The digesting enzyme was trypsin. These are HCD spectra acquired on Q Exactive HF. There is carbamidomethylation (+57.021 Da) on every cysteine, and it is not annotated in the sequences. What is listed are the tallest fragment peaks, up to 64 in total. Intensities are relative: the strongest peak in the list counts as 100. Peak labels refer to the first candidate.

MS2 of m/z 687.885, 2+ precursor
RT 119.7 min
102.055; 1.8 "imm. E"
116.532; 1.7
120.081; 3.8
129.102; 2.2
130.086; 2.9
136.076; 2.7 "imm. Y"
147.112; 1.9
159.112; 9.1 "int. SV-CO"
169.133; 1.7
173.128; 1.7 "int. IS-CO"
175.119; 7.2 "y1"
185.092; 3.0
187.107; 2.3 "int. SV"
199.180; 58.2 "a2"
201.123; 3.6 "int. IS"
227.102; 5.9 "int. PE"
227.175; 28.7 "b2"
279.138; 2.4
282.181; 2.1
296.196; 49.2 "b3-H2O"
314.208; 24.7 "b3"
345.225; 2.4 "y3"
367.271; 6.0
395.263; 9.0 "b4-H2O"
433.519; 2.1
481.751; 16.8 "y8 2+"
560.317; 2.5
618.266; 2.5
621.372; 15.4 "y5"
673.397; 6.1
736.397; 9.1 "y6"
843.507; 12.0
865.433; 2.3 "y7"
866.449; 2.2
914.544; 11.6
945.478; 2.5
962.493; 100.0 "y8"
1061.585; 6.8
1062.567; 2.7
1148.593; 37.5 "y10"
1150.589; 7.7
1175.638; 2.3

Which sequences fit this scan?
1) LISVPEDYLLGR	0.99

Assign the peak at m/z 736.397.
The signal at m/z 736.397 corresponds to y6, namely the last 6 residues (DYLLGR), charge 1+.

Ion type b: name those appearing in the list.
b2 and b3.

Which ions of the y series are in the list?
y1, y3, y5, y6, y7, y8 and y10.

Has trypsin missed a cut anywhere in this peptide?
The peptide contains none.